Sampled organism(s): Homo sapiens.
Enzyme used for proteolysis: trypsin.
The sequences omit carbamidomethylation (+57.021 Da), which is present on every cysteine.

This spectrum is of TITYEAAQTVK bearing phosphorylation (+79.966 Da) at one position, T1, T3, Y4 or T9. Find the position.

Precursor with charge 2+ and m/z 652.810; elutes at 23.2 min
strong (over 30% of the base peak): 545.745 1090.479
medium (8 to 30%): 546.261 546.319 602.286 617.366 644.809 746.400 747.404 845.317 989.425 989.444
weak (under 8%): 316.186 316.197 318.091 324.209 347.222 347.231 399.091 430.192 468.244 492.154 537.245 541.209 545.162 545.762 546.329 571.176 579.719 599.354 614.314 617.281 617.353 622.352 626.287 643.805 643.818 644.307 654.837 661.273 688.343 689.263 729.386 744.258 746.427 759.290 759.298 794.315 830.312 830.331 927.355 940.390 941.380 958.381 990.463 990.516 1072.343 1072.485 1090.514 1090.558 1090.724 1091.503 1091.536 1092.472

Evidence: b3+ at 316.186 and y8+ at 989.425. Fits Y4. Does not fit T3. Compatible with y9++ at 545.745, y10++ at 602.286 and y9+ at 1090.479: Y4. Not compatible: T1. The modification must be on Y4, not on T9, to fit y3+ at 347.231, y6+ at 617.366 and y7+ at 746.400. site: Y4 | peptide: TITY[+79.9663]EAAQTVK.

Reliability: 0.99
Interpreted peaks:
| m/z | ion |
|---|---|
| 316.186 | b3+ |
| 347.231 | y3+ |
| 541.209 | b4-H2O+ |
| 545.162 | int(TY[+79.9663]EA) |
| 545.745 | y9++ |
| 546.329 | y5+ |
| 599.354 | y6-H2O+ |
| 602.286 | y10++ |
| 617.366 | y6+ |
| 643.805 | parent-H2O++ |
| 644.307 | parent-NH3++ |
| 644.809 | parent-NH3++ isotope |
| 729.386 | y7-NH3+ |
| 746.400 | y7+ |
| 759.298 | b6+ |
| 830.331 | b7+ |
| 940.390 | b8-H2O+ |
| 941.380 | b8-NH3+ |
| 958.381 | b8+ |
| 989.425 | y8+ |
| 1072.485 | y9-H2O+ |
| 1090.479 | y9+ |